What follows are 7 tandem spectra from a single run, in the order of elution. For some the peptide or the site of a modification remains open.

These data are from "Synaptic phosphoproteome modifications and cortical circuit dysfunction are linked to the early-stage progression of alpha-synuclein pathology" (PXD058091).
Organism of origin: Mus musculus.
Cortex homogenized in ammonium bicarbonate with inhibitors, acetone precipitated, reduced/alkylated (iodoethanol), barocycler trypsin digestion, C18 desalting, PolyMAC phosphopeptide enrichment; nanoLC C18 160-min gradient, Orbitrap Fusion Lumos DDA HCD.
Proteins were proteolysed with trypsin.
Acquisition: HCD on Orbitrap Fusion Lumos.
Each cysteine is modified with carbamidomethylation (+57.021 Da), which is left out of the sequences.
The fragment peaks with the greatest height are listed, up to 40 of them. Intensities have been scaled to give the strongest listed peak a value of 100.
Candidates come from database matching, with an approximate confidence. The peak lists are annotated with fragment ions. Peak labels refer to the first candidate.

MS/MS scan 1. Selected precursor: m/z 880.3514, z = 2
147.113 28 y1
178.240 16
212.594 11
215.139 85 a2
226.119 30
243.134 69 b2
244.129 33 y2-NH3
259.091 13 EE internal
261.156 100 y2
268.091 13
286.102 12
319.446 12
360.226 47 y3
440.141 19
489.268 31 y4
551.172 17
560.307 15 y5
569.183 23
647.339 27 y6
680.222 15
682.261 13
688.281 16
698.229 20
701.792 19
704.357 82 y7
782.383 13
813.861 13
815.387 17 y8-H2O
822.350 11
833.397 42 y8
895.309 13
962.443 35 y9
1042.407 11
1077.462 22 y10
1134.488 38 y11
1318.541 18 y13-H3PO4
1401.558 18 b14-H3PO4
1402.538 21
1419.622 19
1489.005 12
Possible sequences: {"LETS(ph)DGDEEGSAEVNK": "fair, 80%", "LET(ph)SDGDEEGSAEVNK": "speculative, 15%"}
These differ only in where the modification sits.

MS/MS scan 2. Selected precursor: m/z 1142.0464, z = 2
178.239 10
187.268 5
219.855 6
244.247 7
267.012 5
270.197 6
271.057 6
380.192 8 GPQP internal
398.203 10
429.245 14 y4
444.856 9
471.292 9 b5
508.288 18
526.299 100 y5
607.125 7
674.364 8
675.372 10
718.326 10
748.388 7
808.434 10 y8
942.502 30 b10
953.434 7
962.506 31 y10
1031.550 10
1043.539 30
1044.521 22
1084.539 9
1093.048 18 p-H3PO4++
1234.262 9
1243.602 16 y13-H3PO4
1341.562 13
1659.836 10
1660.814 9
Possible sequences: {"KSLAASGAQQPDS(ph)PGGPQPPGQK": "good, 90%"}

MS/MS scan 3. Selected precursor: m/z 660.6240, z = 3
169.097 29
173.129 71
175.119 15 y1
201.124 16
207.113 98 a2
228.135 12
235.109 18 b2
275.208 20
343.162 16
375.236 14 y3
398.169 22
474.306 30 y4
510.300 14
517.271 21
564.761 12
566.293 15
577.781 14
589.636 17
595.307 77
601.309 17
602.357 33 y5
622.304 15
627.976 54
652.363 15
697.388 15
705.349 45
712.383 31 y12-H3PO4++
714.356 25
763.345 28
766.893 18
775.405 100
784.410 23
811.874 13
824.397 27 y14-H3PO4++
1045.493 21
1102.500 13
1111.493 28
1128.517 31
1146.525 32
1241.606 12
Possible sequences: {"SFGS(ph)PNRAYT(ph)HQVVTR": "fair, 80%"}

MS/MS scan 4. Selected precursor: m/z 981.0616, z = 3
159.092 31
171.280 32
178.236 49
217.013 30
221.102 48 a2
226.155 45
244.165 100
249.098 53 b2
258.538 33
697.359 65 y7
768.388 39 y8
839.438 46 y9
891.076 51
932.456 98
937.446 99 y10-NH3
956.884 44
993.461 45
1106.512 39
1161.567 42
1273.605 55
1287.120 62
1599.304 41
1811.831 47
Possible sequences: {"(pyro)-QHTGPEEADRPPSMS(ph)S(ph)HDAAPSGPPSR": "speculative, 10%", "(pyro)-QHT(ph)GPEEADRPPSMS(ph)SHDAAPSGPPSR": "speculative, 10%", "(pyro)-QHTGPEEADRPPS(ph)MS(ph)SHDAAPSGPPSR": "speculative, 10%", "(pyro)-QHT(ph)GPEEADRPPSMSS(ph)HDAAPSGPPSR": "speculative, 10%"}
These differ only in where the modification sits.

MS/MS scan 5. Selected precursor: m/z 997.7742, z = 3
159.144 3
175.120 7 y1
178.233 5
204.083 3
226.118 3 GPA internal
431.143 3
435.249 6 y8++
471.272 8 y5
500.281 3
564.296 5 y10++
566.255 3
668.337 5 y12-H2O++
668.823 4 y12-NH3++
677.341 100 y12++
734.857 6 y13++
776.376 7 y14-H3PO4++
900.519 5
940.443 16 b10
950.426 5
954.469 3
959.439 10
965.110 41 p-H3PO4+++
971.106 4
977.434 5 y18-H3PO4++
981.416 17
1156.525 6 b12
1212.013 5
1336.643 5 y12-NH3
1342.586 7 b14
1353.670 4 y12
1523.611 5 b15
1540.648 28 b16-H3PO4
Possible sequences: {"RGPAETAAADSEADT(ph)DPEEERIEAGPAR": "good, 90%"}

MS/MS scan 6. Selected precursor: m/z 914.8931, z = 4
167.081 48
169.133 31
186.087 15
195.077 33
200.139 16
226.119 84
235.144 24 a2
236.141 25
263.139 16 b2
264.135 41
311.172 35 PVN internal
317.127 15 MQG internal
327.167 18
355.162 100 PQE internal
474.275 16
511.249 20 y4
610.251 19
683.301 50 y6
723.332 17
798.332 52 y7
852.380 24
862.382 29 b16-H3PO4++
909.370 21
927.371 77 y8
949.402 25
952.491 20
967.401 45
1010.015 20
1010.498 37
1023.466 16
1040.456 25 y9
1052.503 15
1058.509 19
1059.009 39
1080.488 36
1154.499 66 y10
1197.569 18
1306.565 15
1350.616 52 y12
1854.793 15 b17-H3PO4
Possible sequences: {"YVSS(ph)DGTEKEEVTMQGMPQEPVNIEDGDNYSK": "speculative, 35%", "YVS(ph)SDGTEKEEVTMQGMPQEPVNIEDGDNYSK": "speculative, 30%", "YVSSDGT(ph)EKEEVTMQGMPQEPVNIEDGDNYSK": "speculative, 15%", "YVSSDGTEKEEVT(ph)MQGMPQEPVNIEDGDNYSK": "speculative, 10%"}
These differ only in where the modification sits.

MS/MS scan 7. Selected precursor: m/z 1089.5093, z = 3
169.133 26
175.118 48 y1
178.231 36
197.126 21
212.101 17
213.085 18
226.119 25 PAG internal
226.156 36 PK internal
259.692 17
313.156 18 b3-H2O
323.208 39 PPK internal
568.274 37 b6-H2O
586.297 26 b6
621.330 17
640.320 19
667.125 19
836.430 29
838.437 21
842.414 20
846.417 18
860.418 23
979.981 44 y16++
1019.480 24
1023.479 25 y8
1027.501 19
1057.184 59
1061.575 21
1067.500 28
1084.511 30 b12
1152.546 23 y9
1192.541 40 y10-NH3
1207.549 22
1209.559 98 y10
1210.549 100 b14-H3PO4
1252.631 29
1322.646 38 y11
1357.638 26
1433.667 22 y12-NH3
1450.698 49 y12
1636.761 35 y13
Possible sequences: {"SRSPGTPAGEGSGS(ph)PPKWQIGEQEFEALMR": "fair, 70%", "SRSPGTPAGEGS(ph)GSPPKWQIGEQEFEALMR": "speculative, 5%", "SRS(ph)PGTPAGEGSGSPPKWQIGEQEFEALMR": "speculative, 5%"}
These differ only in where the modification sits.